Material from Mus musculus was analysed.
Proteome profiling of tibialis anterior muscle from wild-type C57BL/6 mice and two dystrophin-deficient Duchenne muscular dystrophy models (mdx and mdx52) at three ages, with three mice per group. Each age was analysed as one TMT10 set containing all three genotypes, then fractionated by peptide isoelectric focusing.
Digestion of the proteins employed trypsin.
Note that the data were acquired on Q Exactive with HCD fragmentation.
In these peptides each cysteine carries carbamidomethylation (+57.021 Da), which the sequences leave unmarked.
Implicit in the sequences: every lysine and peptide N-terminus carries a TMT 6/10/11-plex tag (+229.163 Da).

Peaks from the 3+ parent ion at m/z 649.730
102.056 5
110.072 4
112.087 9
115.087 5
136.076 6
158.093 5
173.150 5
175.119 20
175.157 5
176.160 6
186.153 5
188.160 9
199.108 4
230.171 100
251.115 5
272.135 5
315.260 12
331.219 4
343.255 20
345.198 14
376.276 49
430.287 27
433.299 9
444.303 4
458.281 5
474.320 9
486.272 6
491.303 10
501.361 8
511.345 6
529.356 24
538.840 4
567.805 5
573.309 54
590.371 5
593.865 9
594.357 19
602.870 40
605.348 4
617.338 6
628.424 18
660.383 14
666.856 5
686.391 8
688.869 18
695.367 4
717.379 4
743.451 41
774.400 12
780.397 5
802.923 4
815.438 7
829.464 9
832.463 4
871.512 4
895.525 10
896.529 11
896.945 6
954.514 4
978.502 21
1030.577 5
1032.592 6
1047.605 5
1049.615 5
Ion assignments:
376.276,y1 +K
491.303,y2 +D
590.371,y3 +V
474.320,y4 2+ +K
538.840,y5 2+ +E
602.870,y6 2+ +Q
660.383,y7 2+ +D
343.255,b1 +L
430.287,b2 +S
529.356,b3 +V
628.424,b4 +V
743.451,b5 +D
871.512,b6 +Q
593.865,y6-H2O 2+
594.357,y6-NH3 2+
511.345,b3-H2O
315.260,a1
501.361,a3
102.056,imm(E)
230.171,whole tag
Peptide matches:
  LSVVDQEKVDK (secure)
Modifications: only the fixed ones; Formula: C78[13C]12H154N17[15N]3O26; Theoretical neutral mass: 1946.1657 Da; Share of listed intensity explained: 54%; Cleavages seen: 10 of 10; Source protein: Beta-enolase (Eno3, P21550); Organism: Mus musculus; Neutral mass: 1946.168 Da; Stretches of unproven order: none